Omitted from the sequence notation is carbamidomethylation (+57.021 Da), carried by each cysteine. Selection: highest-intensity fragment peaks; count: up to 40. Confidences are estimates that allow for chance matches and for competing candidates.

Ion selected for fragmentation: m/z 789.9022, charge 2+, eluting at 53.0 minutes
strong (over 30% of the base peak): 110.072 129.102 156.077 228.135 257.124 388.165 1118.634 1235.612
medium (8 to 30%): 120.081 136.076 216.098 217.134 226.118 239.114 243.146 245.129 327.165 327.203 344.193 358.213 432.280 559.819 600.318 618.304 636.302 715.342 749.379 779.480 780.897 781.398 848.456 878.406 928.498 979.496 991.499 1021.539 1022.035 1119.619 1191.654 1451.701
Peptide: KNTPFLYDLVMTH
Posterior probability: 99%
Chemical formula: C73H111N17O20S
Theoretical neutral mass: 1577.7912 Da
Explained intensity: 66%
Residues the ladder does not order: K1-N2, P4-F5, L9-V10
Matched peaks:
mz,ion
156.077,y(1)
257.124,y(2)
388.165,y(3)
600.318,y(5)
715.342,y(6)
878.406,y(7)
991.499,y(8)
1235.612,y(10)
618.304,y(10) 2+
243.146,b(2)
344.193,b(3)
979.496,b(8)
1191.654,b(10)
239.114,y(2)-H2O
226.118,b(2)-NH3
327.165,b(3)-NH3
780.897,prec-H2O 2+
781.398,prec-NH3 2+
216.098,internal-NT
217.134,internal-PF-CO
245.129,internal-PF
358.213,internal-PFL
636.302,internal-PFLYD
110.072,immonium H
120.081,immonium F
136.076,immonium Y

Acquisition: The origin of the sample is Homo sapiens. Acquired with HCD fragmentation.